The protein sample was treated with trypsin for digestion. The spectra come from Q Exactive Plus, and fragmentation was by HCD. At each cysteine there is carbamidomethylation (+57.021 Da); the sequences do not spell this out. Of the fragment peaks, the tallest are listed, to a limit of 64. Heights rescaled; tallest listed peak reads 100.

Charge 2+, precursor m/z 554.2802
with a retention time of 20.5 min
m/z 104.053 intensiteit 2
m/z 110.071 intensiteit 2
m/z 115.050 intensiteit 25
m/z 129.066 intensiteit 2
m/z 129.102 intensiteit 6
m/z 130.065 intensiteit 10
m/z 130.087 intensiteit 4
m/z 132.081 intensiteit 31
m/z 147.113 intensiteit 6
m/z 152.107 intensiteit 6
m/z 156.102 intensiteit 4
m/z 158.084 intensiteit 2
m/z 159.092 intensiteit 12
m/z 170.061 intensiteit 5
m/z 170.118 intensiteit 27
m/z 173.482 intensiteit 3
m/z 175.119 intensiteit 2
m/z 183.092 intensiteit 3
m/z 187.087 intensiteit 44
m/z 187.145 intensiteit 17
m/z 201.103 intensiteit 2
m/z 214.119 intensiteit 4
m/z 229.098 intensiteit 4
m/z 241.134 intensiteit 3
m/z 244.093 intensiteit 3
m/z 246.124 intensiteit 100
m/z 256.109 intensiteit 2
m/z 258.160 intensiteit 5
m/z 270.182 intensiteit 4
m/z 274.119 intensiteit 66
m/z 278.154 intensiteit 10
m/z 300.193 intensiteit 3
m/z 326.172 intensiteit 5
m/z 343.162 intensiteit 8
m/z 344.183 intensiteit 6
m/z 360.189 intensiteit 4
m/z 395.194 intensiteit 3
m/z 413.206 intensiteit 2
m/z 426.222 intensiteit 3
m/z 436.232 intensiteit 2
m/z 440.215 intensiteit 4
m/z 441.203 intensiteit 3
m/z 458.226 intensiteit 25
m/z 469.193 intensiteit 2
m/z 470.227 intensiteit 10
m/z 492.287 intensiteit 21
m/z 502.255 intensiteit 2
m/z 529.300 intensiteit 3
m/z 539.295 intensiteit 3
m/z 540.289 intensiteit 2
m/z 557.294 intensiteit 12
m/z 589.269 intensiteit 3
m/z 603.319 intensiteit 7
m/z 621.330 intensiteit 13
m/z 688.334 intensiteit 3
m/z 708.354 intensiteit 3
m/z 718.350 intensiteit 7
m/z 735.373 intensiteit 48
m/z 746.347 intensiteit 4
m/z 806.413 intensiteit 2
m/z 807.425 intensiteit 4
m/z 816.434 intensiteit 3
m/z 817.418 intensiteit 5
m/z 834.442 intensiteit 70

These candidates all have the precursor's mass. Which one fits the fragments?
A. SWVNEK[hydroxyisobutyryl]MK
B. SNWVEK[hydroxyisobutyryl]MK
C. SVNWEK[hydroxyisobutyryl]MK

A, i.e. SWVNEK[hydroxyisobutyryl]MK. Matched ions (b and y): 7 for A, 4 for B and 4 for C.

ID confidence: 0.90
Marked peaks: 104.053 imm M, 129.102 y1-H2O, 130.087 y1-NH3, 147.113 y1, 159.092 imm W, 214.119 int(VN), 244.093 int(NE), 246.124 a2, 256.109 b2-H2O, 274.119 b2, 278.154 y2, 326.172 int(EK[hydroxyisobutyryl]-H2O), 343.162 int(VNE), 344.183 int(EK[hydroxyisobutyryl]), 440.215 int(NEK[hydroxyisobutyryl]-H2O), 458.226 int(NEK[hydroxyisobutyryl]), 492.287 y3, 502.255 y7-NH3 2+, 557.294 int(VNEK[hydroxyisobutyryl]), 589.269 int(NEK[hydroxyisobutyryl]M), 603.319 y4-H2O, 621.330 y4, 718.350 y5-NH3, 735.373 y5, 816.434 y6-H2O, 817.418 y6-NH3, 834.442 y6